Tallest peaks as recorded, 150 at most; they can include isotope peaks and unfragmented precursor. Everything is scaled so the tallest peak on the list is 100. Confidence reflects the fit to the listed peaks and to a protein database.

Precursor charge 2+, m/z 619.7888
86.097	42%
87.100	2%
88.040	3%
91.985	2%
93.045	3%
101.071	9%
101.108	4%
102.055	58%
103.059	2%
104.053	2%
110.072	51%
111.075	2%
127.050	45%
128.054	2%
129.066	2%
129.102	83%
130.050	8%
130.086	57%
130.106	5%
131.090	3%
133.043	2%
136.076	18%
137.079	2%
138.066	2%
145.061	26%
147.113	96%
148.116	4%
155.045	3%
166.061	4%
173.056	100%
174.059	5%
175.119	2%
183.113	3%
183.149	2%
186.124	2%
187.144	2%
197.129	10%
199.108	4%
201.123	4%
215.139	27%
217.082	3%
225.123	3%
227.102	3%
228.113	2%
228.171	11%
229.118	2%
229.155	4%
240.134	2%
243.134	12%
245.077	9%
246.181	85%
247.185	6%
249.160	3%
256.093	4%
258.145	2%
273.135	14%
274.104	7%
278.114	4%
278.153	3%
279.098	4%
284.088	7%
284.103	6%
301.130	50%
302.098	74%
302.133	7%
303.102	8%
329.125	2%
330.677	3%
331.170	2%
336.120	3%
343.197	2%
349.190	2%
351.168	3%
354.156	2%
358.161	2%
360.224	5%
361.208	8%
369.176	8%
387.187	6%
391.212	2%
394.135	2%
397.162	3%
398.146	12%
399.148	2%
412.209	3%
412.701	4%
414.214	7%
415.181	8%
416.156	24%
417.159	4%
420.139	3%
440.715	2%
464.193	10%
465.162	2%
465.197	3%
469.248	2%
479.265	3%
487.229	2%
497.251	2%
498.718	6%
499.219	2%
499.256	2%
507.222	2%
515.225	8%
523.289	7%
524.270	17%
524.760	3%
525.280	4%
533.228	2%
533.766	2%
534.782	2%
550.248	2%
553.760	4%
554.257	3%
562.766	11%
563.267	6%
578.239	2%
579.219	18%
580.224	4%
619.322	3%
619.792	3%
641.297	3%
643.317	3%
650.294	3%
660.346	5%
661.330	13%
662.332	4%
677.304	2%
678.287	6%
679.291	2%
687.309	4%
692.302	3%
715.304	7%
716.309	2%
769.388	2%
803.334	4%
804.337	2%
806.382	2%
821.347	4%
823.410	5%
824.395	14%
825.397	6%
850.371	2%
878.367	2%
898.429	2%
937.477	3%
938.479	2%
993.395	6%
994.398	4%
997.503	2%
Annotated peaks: 147.113: y1 +K | 246.181: y2 +V | 361.208: y3 +N[Deamidated] | 524.270: y4 +Y | 661.330: y5 +H | 331.170: y5++ | 824.395: y6 +Y | 412.701: y6++ | 937.477: y7 +I | 533.766: y8++ +E | 173.056: b2 +GD | 302.098: b3 +E | 415.181: b4 +I | 715.304: b6 +YH | 878.367: b7 +Y | 993.395: b8 +N[Deamidated] | 129.102: y1-H2O | 130.086: y1-NH3 | 228.171: y2-H2O | 229.155: y2-NH3 | 343.197: y3-H2O | 524.760: y8-H2O++ | 155.045: b2-H2O | 284.088: b3-H2O | 145.061: a2 | 274.104: a3 | 387.187: a4 | 687.309: a6 | 850.371: a7 | 619.792: parent++ | 215.139: internal EI-CO | 217.082: internal DE-CO | 225.123: internal EI-H2O | 243.134: internal EI | 245.077: internal DE | 273.135: internal YH-CO | 279.098: internal YN[Deamidated] | 301.130: internal YH | 358.161: internal DEI | 414.214: internal IYH | 416.156: internal HYN[Deamidated] | 464.193: internal YHY | 515.225: internal HYN[Deamidated]V | 579.219: internal YHYN[Deamidated] | 86.097: Imm-L/I | 88.040: Imm-D | 101.108: Imm-K | 102.055: Imm-E | 110.072: Imm-H | 136.076: Imm-Y | 87.100: Imm-L/I M+1 | 103.059: Imm-E M+1 | 111.075: Imm-H M+1 | 130.106: y1-H2O M+1 | 131.090: y1-NH3 M+1 | 137.079: Imm-Y M+1 | 148.116: y1 M+1 | 174.059: b2 M+1 | 247.185: y2 M+1 | 302.133: internal YH M+1 | 303.102: b3 M+1 | 417.159: internal HYN[Deamidated] M+1 | 465.197: internal YHY M+1 | 580.224: internal YHYN[Deamidated] M+1 | 662.332: y5 M+1 | 716.309: b6 M+1 | 825.397: y6 M+1 | 938.479: y7 M+1 | 994.398: b8 M+1
Proposed peptide: GDEIYHYN[Deamidated]VK (almost certain, 99%)
Formula: C56H79N13O19
Precursor mass error: +1.2 ppm
Share of listed intensity explained: 78%
Backbone bonds with an ion: 8 of 9

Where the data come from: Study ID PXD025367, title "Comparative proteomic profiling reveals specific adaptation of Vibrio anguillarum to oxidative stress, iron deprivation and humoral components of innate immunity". The sample was digested using trypsin. MS2 spectra: HCD, acquired on Q Exactive.